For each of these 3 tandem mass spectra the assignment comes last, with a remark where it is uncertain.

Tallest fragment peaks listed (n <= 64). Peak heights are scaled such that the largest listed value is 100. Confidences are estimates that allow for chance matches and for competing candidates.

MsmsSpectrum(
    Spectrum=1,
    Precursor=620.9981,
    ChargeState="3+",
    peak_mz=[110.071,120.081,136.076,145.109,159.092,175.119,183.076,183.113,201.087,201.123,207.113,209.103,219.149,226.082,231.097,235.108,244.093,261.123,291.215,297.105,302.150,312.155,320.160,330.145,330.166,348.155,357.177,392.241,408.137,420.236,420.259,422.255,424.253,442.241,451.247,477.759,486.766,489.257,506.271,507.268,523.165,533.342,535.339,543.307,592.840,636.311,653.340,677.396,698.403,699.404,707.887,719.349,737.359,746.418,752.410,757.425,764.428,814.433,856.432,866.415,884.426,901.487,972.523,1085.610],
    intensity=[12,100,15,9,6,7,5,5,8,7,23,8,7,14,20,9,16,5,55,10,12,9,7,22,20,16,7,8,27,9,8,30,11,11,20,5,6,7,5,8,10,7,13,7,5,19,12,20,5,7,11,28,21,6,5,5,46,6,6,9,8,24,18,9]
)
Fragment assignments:
m/z 291.215: y1
m/z 420.259: y2
m/z 533.342: y3
m/z 677.396: y5
m/z 764.428: y6
m/z 901.487: y7
m/z 451.247: y7²⁺
m/z 972.523: y8
m/z 486.766: y8²⁺
m/z 1085.610: y9
m/z 543.307: y9²⁺
m/z 592.840: y10²⁺
m/z 707.887: y12²⁺
m/z 757.425: y13²⁺
m/z 201.087: b2
m/z 348.155: b3
m/z 746.418: y6-H2O
m/z 442.241: y7-H2O²⁺
m/z 477.759: y8-H2O²⁺
m/z 183.076: b2-H2O
m/z 330.145: b3-H2O
m/z 320.160: a3
m/z 183.113: VT-H2O internal
m/z 201.123: VT internal
m/z 207.113: SF-CO internal
m/z 209.103: AH internal
m/z 231.097: TE internal
m/z 235.108: SF internal
m/z 312.155: VTE-H2O internal
m/z 330.166: VTE internal
m/z 110.071: Imm-H
m/z 120.081: Imm-F
m/z 145.109: whole tag
Potential peptides:
1. [+42.0106]-ASFVTEVLAHSGSLEK[+144.1021], probability 99%
PTMs: acetylation on the N-terminus and an iTRAQ 4-plex tag on K16 | Intensity explained: 61% | Backbone bonds with an ion: 12 of 15 | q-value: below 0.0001

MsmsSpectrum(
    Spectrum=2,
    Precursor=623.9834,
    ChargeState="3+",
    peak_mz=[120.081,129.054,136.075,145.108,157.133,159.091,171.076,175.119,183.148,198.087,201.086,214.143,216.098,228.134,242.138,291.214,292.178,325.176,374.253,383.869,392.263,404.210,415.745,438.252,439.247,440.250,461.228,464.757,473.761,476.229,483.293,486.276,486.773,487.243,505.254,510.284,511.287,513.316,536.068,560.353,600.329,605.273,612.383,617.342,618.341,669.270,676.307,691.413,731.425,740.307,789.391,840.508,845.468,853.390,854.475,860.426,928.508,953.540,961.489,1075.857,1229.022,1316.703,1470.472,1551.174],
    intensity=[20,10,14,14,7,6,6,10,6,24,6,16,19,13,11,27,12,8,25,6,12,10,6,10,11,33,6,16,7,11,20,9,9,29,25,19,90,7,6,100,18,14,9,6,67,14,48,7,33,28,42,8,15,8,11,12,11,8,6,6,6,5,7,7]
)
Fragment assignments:
m/z 175.119: y1
m/z 669.270: y5
m/z 740.307: y6
m/z 853.390: y7
m/z 404.210: b3
m/z 505.254: b4
m/z 618.341: b5
m/z 731.425: b6
m/z 845.468: b7
m/z 476.229: y4-CH4SO
m/z 605.273: y5-CH4SO
m/z 676.307: y6-CH4SO
m/z 789.391: y7-CH4SO
m/z 860.426: y8-CH4SO
m/z 487.243: b4-H2O
m/z 600.329: b5-H2O
m/z 928.508: b8-H2O
m/z 145.108: whole tag
Potential peptides:
1. [+144.1021]-AMGTLLNTAIAEMM[+15.9949]SR, probability 65%
2. [+144.1021]-AMGTLLNTAIAEM[+15.9949]MSR, probability 35%

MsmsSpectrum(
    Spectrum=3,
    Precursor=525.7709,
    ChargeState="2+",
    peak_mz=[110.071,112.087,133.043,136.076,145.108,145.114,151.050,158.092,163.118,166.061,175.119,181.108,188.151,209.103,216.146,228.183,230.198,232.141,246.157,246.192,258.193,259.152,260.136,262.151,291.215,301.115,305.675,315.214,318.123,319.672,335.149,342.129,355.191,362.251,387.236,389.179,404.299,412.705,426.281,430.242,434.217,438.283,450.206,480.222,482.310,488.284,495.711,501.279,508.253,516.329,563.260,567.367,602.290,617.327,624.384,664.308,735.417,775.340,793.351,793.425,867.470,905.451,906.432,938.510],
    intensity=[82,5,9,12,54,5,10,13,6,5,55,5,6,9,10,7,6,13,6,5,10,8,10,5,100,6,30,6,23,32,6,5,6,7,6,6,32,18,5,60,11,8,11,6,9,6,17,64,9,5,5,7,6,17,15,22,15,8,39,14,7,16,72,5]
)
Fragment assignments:
m/z 175.119: y1
m/z 335.149: y2
m/z 434.217: y3
m/z 563.260: y4
m/z 664.308: y5
m/z 793.351: y6
m/z 258.193: b1
m/z 387.236: b2
m/z 488.284: b3
m/z 617.327: b4
m/z 158.092: y1-NH3
m/z 318.123: y2-NH3
m/z 775.340: y6-H2O
m/z 230.198: a1
m/z 112.087: Imm-R-NH3
m/z 133.043: Imm-C(cam)
m/z 145.108: whole tag
Potential peptides:
1. [+144.1021]-IETEVC[+57.0215]R, probability 99%
PTMs: an iTRAQ 4-plex tag on the N-terminus and carbamidomethylation on C6 | Intensity explained: 27% | Backbone bonds with an ion: 6 of 6 | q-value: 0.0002

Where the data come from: Species: Mus musculus. Sample conditions: material: sperm; itraq mix: Cmtm4 knockout and wild type. The digest was prepared with trypsin. Note that the instrument was Q Exactive.